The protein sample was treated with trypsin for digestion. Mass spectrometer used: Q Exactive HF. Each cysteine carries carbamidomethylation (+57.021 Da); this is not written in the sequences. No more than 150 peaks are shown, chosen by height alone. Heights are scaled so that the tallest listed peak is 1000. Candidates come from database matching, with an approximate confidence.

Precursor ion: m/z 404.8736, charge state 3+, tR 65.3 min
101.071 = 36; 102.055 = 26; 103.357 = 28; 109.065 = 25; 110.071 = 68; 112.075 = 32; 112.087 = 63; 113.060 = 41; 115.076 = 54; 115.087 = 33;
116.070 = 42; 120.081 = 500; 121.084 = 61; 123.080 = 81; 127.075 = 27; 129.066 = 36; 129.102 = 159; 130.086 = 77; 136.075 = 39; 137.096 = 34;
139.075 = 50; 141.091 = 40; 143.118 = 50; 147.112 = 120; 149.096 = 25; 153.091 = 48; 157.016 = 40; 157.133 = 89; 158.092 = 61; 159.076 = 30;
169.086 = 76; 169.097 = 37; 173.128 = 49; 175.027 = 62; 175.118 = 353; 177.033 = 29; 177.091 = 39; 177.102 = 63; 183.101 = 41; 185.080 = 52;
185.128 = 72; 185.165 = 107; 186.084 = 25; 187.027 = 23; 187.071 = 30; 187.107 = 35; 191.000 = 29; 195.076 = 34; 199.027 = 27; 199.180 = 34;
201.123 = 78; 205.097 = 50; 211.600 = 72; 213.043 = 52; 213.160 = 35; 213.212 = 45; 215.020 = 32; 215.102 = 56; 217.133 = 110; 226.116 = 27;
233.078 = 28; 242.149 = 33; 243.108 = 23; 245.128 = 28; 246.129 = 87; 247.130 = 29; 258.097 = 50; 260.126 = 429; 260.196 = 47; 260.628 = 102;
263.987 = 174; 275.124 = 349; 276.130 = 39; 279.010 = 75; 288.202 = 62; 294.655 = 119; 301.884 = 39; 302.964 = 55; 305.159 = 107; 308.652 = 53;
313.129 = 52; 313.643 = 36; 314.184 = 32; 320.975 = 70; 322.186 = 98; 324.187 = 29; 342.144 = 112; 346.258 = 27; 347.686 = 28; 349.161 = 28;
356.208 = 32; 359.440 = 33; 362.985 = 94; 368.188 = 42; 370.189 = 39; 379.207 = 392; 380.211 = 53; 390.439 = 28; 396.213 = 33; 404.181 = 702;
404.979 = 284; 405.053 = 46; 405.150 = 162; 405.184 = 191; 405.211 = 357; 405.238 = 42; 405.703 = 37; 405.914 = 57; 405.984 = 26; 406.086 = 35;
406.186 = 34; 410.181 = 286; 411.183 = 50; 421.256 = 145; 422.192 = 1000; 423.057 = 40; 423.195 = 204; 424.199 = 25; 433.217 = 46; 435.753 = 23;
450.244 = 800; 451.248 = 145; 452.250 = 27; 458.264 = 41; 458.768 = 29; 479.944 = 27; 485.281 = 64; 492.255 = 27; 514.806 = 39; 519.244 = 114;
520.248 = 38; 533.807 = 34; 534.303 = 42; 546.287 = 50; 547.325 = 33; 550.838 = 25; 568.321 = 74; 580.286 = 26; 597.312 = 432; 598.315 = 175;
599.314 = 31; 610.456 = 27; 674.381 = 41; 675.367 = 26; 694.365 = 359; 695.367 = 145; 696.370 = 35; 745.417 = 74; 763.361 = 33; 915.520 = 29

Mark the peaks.
175.118 [y1 +R] | 322.186 [y2 +F] | 379.207 [y3 +G] | 450.244 [y4 +A] | 597.312 [y5 +F] | 694.365 [y6 +P] | 347.686 [y6^2] | 396.213 [y7^2 +P] | 275.124 [b2 +HH] | 422.192 [b3 +F] | 211.600 [b3^2] | 519.244 [b4 +P] | 260.126 [b4^2] | 308.652 [b5^2 +P] | 763.361 [b6 +F] | 158.092 [y1-NH3] | 305.159 [y2-NH3] | 433.217 [y4-NH3] | 580.286 [y5-NH3] | 101.071 [internal-AG-CO] | 129.066 [internal-AG] | 177.102 [internal-GF-CO] | 205.097 [internal-GF] | 217.133 [internal-FP-CO] | 245.128 [internal-FP] | 110.071 [imm(H)] | 112.087 [imm(R-NH3)] | 120.081 [imm(F)] | 121.084 [imm(F) M+1] | 260.628 [b4^2 M+1] | 276.130 [b2 M+1] | 380.211 [y3 M+1] | 423.195 [b3 M+1] | 424.199 [b3 M+2] | 451.248 [y4 M+1] | 452.250 [y4 M+2] | 520.248 [b4 M+1] | 598.315 [y5 M+1] | 599.314 [y5 M+2] | 695.367 [y6 M+1] | 696.370 [y6 M+2]

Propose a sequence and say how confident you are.
HHFPPFAGFR
How sure: high, 99%